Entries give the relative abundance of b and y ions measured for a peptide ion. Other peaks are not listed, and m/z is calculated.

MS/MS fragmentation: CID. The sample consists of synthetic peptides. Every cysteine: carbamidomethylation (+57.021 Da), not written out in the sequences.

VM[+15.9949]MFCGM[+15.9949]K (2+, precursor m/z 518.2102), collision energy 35
<peaks>
147.113; 1% [y1]
247.111; 22% [b2]
256.104; 1% [y4^2+]
294.148; 1% [y2]
351.170; 7% [y3]
378.152; 10% [b3]
395.158; 2% [y6^2+]
468.676; 27% [y7^2+]
511.200; 13% [y4]
525.220; 1% [b4]
658.269; 25% [y5]
685.251; 2% [b5]
742.272; 4% [b6]
789.309; 100% [y6]
889.307; 6% [b7]
936.345; 6% [y7]
</peaks>

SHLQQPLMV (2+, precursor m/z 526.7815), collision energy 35
<peaks>
225.098; 1% [b2]
249.127; 9% [y2]
338.182; 1% [b3]
346.180; 1% [b6^2+]
362.211; 1% [y3]
402.722; 5% [b7^2+]
459.264; 27% [y4]
466.241; 3% [b4]
468.242; 100% [b8^2+]
483.265; 1% [y8^2+]
587.322; 3% [y5]
594.299; 19% [b5]
691.352; 1% [b6]
715.381; 1% [y6]
804.436; 17% [b7]
828.465; 1% [y7]
935.477; 5% [b8]
965.524; 1% [y8]
</peaks>

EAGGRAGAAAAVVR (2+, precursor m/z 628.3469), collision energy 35
<peaks>
175.119; 1% [y1]
201.087; 1% [b2]
258.108; 1% [b3]
274.187; 2% [y2]
300.148; 1% [b7^2+]
315.130; 1% [b4]
329.206; 1% [y7^2+]
371.186; 1% [b9^2+]
373.256; 2% [y3]
406.704; 3% [b10^2+]
442.223; 4% [b11^2+]
444.293; 6% [y4]
471.231; 7% [b5]
471.286; 7% [y10^2+]
491.757; 3% [b12^2+]
515.330; 8% [y5]
528.307; 6% [y12^2+]
541.291; 2% [b13^2+]
542.268; 5% [b6]
563.826; 100% [y13^2+]
586.367; 10% [y6]
599.290; 3% [b7]
657.404; 3% [y7]
670.327; 1% [b8]
714.426; 19% [y8]
741.364; 2% [b9]
785.463; 28% [y9]
812.401; 3% [b10]
883.438; 12% [b11]
941.564; 1% [y10]
982.506; 14% [b12]
998.585; 1% [y11]
1055.607; 1% [y12]
1081.575; 17% [b13]
1126.644; 1% [y13]
</peaks>

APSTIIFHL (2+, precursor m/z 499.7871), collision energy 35
<peaks>
169.097; 11% [b2]
256.129; 4% [b3]
265.160; 1% [y4^2+]
269.161; 8% [y2]
321.702; 3% [y5^2+]
357.177; 5% [b4]
372.226; 1% [y6^2+]
416.229; 27% [y3]
434.240; 48% [b8^2+]
464.269; 100% [y8^2+]
470.261; 20% [b5]
529.313; 52% [y4]
583.345; 7% [b6]
642.397; 29% [y5]
730.413; 4% [b7]
743.445; 15% [y6]
830.477; 46% [y7]
867.472; 4% [b8]
927.530; 2% [y8]
</peaks>

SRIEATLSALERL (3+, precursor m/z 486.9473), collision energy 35
<peaks>
179.116; 1% [b3^2+]
209.126; 1% [y3^2+]
244.140; 3% [b2]
265.668; 4% [y4^2+]
279.156; 5% [b5^2+]
288.203; 10% [y2]
301.187; 9% [y5^2+]
329.680; 6% [b6^2+]
344.703; 18% [y6^2+]
357.224; 8% [b3]
386.222; 45% [b7^2+]
401.245; 24% [y7^2+]
417.246; 54% [y3]
429.738; 75% [b8^2+]
451.769; 39% [y8^2+]
486.267; 1% [b4]
521.798; 41% [b10^2+]
530.330; 92% [y4]
551.809; 4% [y10^2+]
557.304; 9% [b5]
586.320; 14% [b11^2+]
601.367; 32% [y5]
658.352; 19% [b6]
664.370; 100% [b12^2+]
686.401; 3% [y12^2+]
688.399; 34% [y6]
771.436; 22% [b7]
801.483; 2% [y7]
858.468; 8% [b8]
902.531; 1% [y8]
929.505; 8% [b9]
</peaks>

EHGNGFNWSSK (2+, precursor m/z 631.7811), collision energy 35
<peaks>
234.145; 4% [y2]
248.101; 1% [b5^2+]
267.109; 23% [b2]
311.153; 1% [y5^2+]
321.177; 14% [y3]
324.130; 5% [b3]
378.657; 1% [b7^2+]
413.198; 1% [y7^2+]
438.173; 2% [b4]
470.220; 1% [y8^2+]
471.696; 1% [b8^2+]
495.195; 2% [b5]
498.730; 1% [y9^2+]
507.256; 11% [y4]
558.728; 2% [b10^2+]
567.260; 23% [y10^2+]
621.299; 12% [y5]
642.263; 3% [b6]
756.306; 3% [b7]
768.367; 8% [y6]
825.389; 27% [y7]
939.432; 16% [y8]
942.385; 5% [b8]
996.453; 100% [y9]
1029.417; 3% [b9]
1116.449; 4% [b10]
</peaks>

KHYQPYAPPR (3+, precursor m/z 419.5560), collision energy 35
<peaks>
175.119; 10% [y1]
185.116; 11% [y3^2+]
215.116; 1% [b3^2+]
220.634; 5% [y4^2+]
266.161; 4% [b2]
272.172; 7% [y2]
279.145; 7% [b4^2+]
302.166; 1% [y5^2+]
327.672; 17% [b5^2+]
350.692; 68% [y6^2+]
369.224; 97% [y3]
409.203; 91% [b6^2+]
414.722; 1% [y7^2+]
429.224; 7% [b3]
440.262; 100% [y4]
444.722; 54% [b7^2+]
493.248; 2% [b8^2+]
496.253; 3% [y8^2+]
557.283; 27% [b4]
564.783; 10% [y9^2+]
603.325; 12% [y5]
654.336; 1% [b5]
700.378; 17% [y6]
817.399; 2% [b6]
828.436; 1% [y7]
888.436; 3% [b7]
985.489; 1% [b8]
</peaks>